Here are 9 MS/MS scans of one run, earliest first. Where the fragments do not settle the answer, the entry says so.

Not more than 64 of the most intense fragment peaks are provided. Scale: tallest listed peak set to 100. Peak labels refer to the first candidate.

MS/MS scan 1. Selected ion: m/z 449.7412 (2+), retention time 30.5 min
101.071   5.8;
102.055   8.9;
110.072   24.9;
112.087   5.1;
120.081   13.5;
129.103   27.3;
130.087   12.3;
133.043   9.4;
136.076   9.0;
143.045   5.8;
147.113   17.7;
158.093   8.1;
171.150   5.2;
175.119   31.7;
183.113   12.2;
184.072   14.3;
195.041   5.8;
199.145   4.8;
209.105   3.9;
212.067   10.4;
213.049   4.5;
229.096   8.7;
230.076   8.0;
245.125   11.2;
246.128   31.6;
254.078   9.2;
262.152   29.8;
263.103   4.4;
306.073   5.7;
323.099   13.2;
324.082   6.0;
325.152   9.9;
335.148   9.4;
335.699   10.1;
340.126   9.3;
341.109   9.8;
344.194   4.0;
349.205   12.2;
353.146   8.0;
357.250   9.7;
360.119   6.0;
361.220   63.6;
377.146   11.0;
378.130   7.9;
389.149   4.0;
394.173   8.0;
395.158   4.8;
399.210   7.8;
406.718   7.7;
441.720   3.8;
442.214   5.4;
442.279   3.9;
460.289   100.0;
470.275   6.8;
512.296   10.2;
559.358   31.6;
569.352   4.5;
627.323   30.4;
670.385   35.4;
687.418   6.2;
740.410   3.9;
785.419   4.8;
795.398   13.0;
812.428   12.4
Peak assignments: 460.289 y4 | 361.220 y3 | 670.385 y6-17 | 175.119 y1 | 559.358 y5 | 262.152 y2 | 184.072 a2 | 323.099 b3-17 | 245.125 y2-17 | 212.067 b2 | 335.699 y6-17^2 | 325.152 D[Dehydrated]QV internal | 340.126 b3 | 158.093 y1-17 | 687.418 y6 | 101.071 immonium Q | 195.041 b2-17 | 171.150 VV-28 internal | 112.087 immonium R-17 | 199.145 VV internal | 344.194 y3-17 | 442.279 y4-18
Likeliest peptide: ND[Dehydrated]QVVVSR, 85% / other, 15%
Precursor error: +1.1 ppm
Share of listed intensity explained: 50%
Cleavages seen: 6 of 7

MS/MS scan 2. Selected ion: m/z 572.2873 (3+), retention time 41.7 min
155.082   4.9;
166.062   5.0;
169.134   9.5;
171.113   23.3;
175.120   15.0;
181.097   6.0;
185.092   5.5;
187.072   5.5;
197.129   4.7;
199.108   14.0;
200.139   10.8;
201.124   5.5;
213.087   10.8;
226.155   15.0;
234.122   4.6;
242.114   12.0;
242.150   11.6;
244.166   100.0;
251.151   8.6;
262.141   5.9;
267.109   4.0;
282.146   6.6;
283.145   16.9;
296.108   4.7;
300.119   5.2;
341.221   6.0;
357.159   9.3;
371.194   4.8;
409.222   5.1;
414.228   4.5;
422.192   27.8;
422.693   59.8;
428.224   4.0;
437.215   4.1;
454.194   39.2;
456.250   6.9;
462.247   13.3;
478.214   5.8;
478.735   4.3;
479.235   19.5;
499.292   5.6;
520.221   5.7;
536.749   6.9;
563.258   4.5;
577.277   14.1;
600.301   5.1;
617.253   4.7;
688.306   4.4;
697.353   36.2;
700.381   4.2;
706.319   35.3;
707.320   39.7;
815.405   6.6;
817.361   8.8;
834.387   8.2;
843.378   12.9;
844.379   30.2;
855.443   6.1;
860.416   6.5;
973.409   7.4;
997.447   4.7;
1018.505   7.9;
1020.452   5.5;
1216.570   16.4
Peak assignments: 244.166 y2 | 454.194 PGSPD internal | 697.353 y7 | 171.113 a2 | 1216.570 y11 | 226.155 y2-18 | 199.108 b2 | 242.114 PGS internal | 357.159 PVC[Carbamidomethyl] internal | 1018.505 b9 | 456.250 y4 | 282.146 b3-18 | 860.416 y8 | 855.443 b8 | 181.097 b2-18 | 520.221 PVC[Carbamidomethyl]Y internal | 499.292 b5 | 1020.452 y9 | 300.119 SPD internal | 600.301 y6 | 371.194 b4 | 428.224 b8^2
Likeliest peptide: PTTAKPVC[Carbamidomethyl]YPGSPDPK, 99%
Precursor error: +0.3 ppm
Share of listed intensity explained: 42%
Cleavages seen: 9 of 15

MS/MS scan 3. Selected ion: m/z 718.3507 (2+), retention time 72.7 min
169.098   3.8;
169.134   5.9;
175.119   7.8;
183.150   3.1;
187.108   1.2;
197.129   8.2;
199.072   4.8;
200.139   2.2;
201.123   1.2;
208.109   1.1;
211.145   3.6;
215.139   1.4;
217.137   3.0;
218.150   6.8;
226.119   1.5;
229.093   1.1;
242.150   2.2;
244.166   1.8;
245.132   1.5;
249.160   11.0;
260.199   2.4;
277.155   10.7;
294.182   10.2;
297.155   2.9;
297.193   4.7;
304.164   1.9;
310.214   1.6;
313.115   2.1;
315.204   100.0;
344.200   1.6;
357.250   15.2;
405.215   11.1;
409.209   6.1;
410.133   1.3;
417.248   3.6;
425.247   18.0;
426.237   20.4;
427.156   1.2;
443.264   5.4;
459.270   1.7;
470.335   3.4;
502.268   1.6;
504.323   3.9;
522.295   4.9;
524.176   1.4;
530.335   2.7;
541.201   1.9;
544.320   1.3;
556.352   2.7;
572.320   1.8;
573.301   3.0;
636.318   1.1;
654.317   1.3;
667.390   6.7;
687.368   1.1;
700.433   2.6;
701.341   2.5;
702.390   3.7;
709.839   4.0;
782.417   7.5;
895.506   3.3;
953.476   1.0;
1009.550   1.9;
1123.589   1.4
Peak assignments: 175.119 y1 | 782.417 y6 | 667.390 y5 | 199.072 b2 | 709.839 p-17^2 | 417.248 y3 | 895.506 y7 | 530.335 y4 | 313.115 b3 | 1009.550 y8 | 541.201 b5 | 304.164 y2 | 524.176 b5-17 | 1123.589 y9 | 410.133 b4-17 | 427.156 b4
Likeliest peptide: TN[Ammonia-loss]NNNIDHLLER, 30% / TNN[Ammonia-loss]NNIDHLLER, 5% / other, 65%

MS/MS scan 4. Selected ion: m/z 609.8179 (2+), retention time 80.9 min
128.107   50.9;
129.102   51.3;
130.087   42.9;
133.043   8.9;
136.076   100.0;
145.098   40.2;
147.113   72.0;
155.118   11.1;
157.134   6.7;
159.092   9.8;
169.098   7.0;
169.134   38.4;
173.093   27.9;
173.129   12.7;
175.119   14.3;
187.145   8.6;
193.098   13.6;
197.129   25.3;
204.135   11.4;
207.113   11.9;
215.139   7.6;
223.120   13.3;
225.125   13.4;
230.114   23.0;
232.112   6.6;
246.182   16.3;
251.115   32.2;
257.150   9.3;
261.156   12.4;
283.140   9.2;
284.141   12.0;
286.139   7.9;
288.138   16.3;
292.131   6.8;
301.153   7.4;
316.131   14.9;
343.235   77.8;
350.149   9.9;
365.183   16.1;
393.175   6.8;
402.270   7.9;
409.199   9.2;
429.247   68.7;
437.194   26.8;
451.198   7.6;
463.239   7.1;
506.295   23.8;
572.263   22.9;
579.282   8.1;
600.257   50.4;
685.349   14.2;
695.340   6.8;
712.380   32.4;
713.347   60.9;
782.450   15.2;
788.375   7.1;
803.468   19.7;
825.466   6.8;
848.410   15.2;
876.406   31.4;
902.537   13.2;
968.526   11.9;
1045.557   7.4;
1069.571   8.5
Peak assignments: 136.076 immonium Y | 147.113 y1 | 429.247 y4 | 129.102 y1-18 | 130.087 y1-17 | 145.098 a2 | 712.380 y6 | 173.093 b2 | 230.114 b3 | 365.183 a4 | 261.156 y2 | 159.092 immonium W | 283.140 PAN internal | 1045.557 y9 | 825.466 y7 | 292.131 AGY internal | 393.175 b4
Likeliest peptide: TAGYLPWPANK picked at isotope +1, 90%
Share of listed intensity explained: 39%
Cleavages seen: 7 of 10
Protein: Protein halfway (A0A8R1WFI7)

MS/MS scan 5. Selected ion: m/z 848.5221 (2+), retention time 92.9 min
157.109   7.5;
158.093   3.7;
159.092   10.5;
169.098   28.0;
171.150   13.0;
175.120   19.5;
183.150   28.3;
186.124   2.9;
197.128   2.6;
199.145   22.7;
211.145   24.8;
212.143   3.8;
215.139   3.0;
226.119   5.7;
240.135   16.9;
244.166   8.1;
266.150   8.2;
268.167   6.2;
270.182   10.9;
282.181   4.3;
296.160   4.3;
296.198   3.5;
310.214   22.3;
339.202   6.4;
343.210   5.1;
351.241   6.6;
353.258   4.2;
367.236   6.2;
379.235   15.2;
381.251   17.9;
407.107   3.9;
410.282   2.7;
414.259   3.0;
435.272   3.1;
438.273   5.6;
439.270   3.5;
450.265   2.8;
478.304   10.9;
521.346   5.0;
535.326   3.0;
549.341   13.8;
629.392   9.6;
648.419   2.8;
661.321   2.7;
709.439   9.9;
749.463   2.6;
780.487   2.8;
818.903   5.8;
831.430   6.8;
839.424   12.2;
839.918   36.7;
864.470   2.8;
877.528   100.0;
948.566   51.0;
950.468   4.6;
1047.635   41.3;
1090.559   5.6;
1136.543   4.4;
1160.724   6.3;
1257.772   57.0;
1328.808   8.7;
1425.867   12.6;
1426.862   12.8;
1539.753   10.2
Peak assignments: 877.528 y9 | 1257.772 y13 | 948.566 y10 | 1047.635 y11 | 183.150 PI-28 internal | 169.098 AP internal | 211.145 PI internal | 199.145 b2 | 310.214 PIV internal | 175.120 y1 | 381.251 APIV internal | 240.135 APA internal | 379.235 PAPI internal | 549.341 PAPIVA internal | 171.150 a2 | 1426.862 y15+i | 1425.867 y15 | 270.182 b3 | 478.304 PAPIV internal | 709.439 y7 | 629.392 y13^2 | 1328.808 y14 | 266.150 PAP internal | 157.109 y1-18 | 339.202 VAPA internal | 1160.724 y12 | 367.236 b4 | 268.167 VAP internal | 438.273 b5 | 343.210 y3 | 282.181 API internal | 158.093 y1-17 | 296.198 PVV internal | 439.270 y9^2 | 535.326 b6 | 197.128 PV internal
Likeliest peptide: VVAPAPIVAPAPVVAPAR picked at isotope +1, 99%
Share of listed intensity explained: 79%
Cleavages seen: 11 of 17
Protein: Larval cuticle protein (100101156, Q2F5V5)

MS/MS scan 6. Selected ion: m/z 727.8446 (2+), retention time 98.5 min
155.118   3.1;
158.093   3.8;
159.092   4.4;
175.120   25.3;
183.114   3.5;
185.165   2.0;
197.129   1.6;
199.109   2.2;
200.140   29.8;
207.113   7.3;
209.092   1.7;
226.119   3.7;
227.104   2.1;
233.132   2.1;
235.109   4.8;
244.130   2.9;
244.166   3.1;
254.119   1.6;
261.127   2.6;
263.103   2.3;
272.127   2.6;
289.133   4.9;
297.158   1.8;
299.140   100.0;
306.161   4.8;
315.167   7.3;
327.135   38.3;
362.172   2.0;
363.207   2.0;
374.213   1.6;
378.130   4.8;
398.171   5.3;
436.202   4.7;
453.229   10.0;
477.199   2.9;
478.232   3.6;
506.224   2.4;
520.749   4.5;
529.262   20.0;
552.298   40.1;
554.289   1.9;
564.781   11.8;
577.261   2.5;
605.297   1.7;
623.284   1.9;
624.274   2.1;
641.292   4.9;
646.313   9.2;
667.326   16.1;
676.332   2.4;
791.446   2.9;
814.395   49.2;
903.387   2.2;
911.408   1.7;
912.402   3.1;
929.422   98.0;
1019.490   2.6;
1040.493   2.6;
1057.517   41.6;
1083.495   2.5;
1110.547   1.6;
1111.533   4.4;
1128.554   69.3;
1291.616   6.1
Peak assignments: 299.140 a2 | 929.422 y7 | 1128.554 y9 | 814.395 y6 | 1057.517 y8 | 552.298 y4 | 327.135 b2 | 200.140 AK internal | 175.120 y1 | 529.262 y8^2 | 667.326 y5 | 564.781 y9^2 | 453.229 y3 | 646.313 y10^2 | 207.113 YA-28 internal | 315.167 AKD internal | 1291.616 y10 | 398.171 b3 | 641.292 b5 | 289.133 y2-17 | 235.109 YA internal | 378.130 DFD internal | 306.161 y2 | 436.202 y3-17 | 520.749 y8-17^2 | 1111.533 y9-17 | 158.093 y1-17 | 478.232 YAKD internal | 912.402 y7-17 | 477.199 DFDV internal | 244.130 KD internal | 1040.493 y8-17 | 506.224 KDFD internal | 263.103 DF internal | 903.387 b7 | 624.274 b5-17 | 362.172 FDV internal | 623.284 b5-18 | 911.408 y7-18 | 1110.547 y9-18
Likeliest peptide: YYAKDFDVFMR, 99%
Precursor error: +3.2 ppm
Share of listed intensity explained: 92%
Cleavages seen: 10 of 10

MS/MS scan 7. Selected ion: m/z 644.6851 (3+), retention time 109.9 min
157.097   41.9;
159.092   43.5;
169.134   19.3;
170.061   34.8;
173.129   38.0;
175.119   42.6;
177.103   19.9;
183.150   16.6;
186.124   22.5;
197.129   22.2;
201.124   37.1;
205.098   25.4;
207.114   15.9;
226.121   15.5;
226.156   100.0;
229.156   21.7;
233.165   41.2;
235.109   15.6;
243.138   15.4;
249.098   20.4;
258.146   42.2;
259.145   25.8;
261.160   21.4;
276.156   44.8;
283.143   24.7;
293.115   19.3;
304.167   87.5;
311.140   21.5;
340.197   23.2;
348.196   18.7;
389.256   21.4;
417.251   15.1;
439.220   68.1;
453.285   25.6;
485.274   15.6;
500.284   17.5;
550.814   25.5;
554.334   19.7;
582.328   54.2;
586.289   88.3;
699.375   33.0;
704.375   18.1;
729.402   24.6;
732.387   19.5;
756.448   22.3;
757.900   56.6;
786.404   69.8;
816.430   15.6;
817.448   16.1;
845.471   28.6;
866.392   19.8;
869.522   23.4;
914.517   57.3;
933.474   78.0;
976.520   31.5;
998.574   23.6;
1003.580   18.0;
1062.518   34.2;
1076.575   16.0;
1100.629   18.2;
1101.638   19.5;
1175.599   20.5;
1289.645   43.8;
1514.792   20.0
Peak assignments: 226.156 PK internal | 586.289 y4 | 304.167 b3 | 933.474 y7 | 786.404 y6 | 439.220 y3 | 757.900 y12^2 | 582.328 PKNLE internal | 276.156 y2 | 1289.645 y10 | 258.146 y2-18 | 157.097 b2 | 233.165 FL-28 internal | 173.129 SI-28 internal | 201.124 SI internal | 1062.518 y8 | 699.375 y5 | 453.285 LPKN internal | 205.098 GF internal | 283.143 FY-28 internal | 998.574 b9 | 869.522 b8 | 340.197 PKN internal | 756.448 b7 | 311.140 FY internal | 389.256 a4 | 261.160 FL internal | 1175.599 y9 | 1514.792 y12 | 177.103 GF-28 internal | 293.115 YE internal | 348.196 FSI internal | 207.114 FS-28 internal | 235.109 FS internal | 485.274 KNLE internal | 417.251 b4
Likeliest peptide: VGFLPKNLEFSIFYEK picked at isotope +1, 99%
Share of listed intensity explained: 67%
Cleavages seen: 12 of 15

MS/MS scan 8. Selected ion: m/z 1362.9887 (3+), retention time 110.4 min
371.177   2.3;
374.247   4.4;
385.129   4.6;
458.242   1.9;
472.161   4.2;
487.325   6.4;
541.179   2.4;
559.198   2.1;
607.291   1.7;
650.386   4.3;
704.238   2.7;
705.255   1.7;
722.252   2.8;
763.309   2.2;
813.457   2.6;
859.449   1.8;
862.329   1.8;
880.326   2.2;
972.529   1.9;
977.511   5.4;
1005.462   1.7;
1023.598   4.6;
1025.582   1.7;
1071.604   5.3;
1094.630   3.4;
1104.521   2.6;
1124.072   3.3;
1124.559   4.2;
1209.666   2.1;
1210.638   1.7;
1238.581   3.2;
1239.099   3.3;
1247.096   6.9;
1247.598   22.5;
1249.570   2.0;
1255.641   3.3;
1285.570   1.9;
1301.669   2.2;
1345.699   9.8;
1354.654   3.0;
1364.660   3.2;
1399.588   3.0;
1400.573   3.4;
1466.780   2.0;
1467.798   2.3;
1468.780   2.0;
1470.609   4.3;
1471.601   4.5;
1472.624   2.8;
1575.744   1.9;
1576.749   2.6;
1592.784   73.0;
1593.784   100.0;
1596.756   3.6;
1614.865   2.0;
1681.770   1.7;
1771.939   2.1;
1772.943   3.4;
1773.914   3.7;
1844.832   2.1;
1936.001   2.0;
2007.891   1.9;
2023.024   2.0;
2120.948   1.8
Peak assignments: 1593.784 y12 | 1247.598 b23^2+i | 1247.096 b23^2 | 1071.604 y8 | 1238.581 b23-17^2 | 1576.749 y12-17 | 1301.669 y10 | 1249.570 b12 | 1575.744 y12-18 | 972.529 y7 | 859.449 y6
Likeliest peptide: DRLVYGGNTADSTSGQWFLQPAKYEN[Deamidated]DVLFFIYNR picked at isotope +1, 20% / DRLVYGGNTADSTSGQ[Deamidated]WFLQPAKYENDVLFFIYNR picked at isotope +1, 15% / DRLVYGGN[Deamidated]TADSTSGQWFLQPAKYENDVLFFIYNR picked at isotope +1, 10% / DRLVYGGNTADSTSGQWFLQ[Deamidated]PAKYENDVLFFIYNR picked at isotope +1, 10% / other, 45%

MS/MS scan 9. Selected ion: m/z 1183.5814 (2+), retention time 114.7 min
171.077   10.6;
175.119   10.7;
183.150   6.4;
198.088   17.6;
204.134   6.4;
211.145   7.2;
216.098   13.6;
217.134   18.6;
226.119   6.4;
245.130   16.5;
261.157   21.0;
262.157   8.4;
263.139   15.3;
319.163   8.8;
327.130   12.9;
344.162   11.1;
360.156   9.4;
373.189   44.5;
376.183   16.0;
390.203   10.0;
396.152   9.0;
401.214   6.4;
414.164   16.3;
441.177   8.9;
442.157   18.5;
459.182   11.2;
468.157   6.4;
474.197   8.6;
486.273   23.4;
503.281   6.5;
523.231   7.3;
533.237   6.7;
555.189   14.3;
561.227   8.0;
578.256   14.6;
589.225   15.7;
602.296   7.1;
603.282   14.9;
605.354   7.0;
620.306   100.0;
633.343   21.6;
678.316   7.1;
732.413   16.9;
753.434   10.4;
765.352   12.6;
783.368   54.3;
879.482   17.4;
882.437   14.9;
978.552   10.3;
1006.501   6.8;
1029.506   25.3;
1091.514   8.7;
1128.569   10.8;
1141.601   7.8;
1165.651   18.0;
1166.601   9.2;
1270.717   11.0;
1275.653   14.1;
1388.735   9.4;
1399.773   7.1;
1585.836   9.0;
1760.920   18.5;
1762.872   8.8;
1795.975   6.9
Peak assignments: 620.306 y5 | 783.368 y6 | 373.189 PFQ internal | 1029.506 y8 | 486.273 PFQL internal | 633.343 PFQLF internal | 261.157 y2 | 217.134 FP-28 internal | 1760.920 y14 | 198.088 b2-18 | 732.413 PFQLFV internal | 245.130 FP internal | 376.183 y3 | 263.139 VY internal | 882.437 y7 | 603.282 y5-17 | 1275.653 y10 | 216.098 b2 | 327.130 b3-18 | 765.352 y6-18 | 459.182 b5 | 1128.569 y9 | 360.156 PFD internal | 1388.735 y11 | 441.177 b5-18 | 1091.514 b10 | 474.197 PFDN internal | 602.296 y5-18
Likeliest peptide: [Carbamidomethyl]-GTEGGFPFQLFVFVYPFDNK, 55% / other, 45%

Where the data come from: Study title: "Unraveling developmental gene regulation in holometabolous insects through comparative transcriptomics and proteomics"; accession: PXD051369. Material from Bombyx mori was analysed. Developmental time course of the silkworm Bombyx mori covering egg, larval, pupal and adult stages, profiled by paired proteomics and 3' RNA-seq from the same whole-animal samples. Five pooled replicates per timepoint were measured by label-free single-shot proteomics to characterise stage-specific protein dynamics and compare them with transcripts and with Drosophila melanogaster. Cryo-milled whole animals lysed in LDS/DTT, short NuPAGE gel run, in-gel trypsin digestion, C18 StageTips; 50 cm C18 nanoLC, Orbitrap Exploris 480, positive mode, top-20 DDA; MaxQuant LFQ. The digestion used trypsin. Fragmentation by HCD; spectra measured on Orbitrap Exploris 480.